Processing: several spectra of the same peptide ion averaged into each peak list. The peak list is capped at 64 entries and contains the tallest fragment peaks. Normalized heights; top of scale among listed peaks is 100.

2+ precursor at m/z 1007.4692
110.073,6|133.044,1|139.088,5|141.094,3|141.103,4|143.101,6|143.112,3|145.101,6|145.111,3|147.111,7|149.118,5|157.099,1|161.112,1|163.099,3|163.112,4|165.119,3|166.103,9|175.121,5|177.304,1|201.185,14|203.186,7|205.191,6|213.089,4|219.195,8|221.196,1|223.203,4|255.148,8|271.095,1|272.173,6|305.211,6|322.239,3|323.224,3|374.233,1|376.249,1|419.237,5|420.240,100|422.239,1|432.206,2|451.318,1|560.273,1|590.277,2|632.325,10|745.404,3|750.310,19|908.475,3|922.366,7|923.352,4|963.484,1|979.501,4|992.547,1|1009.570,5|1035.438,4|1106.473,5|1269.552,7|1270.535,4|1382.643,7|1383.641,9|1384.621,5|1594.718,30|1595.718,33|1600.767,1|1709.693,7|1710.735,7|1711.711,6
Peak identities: 175.121 = y1+, 272.173 = y2+, 432.206 = y3+, 590.277 = y5+, 750.310 = y6+, 922.366 = y8+, 1035.438 = y9+, 1106.473 = y10+, 1269.552 = y11+, 1382.643 = y12+, 1594.718 = y14+, 420.240 = b1+, 632.325 = b3+, 745.404 = b4+, 908.475 = b5+, 979.501 = b6+, 255.148 = y2-NH3+, 213.089 = PD internal, 560.273 = PDIYA internal, 133.044 = imm. C(cam), 305.211 = intact tag, 1270.535 = y11+ M+1, 1383.641 = y12+ M+1, 1595.718 = y14+ M+1
Possible identities:
1) (+304.21)-DPDIYAIGDC(+57.02)ASC(+57.02)PR 0.99
Molecular formula: C77[13C]7H132N23[15N]O29S2; Theoretical neutral mass: 2012.9239 Da; Taxon: Escherichia coli; Order not shown by the fragments: P2-D3, G8-D9, A11-S12

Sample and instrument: Source species: Escherichia coli. Precursor fragmentation: HCD.